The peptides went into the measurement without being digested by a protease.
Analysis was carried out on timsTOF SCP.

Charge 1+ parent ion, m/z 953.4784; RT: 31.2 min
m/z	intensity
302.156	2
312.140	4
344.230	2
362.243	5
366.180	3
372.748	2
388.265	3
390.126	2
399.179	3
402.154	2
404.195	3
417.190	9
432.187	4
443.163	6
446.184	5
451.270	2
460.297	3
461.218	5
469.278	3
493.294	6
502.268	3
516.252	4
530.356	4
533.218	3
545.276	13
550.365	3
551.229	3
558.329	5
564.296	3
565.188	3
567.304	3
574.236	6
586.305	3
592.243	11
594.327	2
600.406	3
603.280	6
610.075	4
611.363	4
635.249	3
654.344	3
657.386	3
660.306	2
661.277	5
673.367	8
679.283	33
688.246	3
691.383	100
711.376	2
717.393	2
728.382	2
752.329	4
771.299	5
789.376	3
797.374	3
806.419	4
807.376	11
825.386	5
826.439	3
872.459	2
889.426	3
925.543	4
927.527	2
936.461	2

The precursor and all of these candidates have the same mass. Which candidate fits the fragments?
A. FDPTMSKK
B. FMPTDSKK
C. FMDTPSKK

A - FDPTMSKK.

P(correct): 0.99
Peak identities: 344.230: y3-H2O; 362.243: y3; 417.190: PTMS internal; 461.218: b4; 493.294: y4; 545.276: PTMSK internal; 574.236: b5-H2O; 592.243: b5; 594.327: y5; 661.277: b6-H2O; 673.367: y6-H2O; 679.283: b6; 691.383: y6; 789.376: b7-H2O; 806.419: y7; 807.376: b7; 936.461: parent-NH3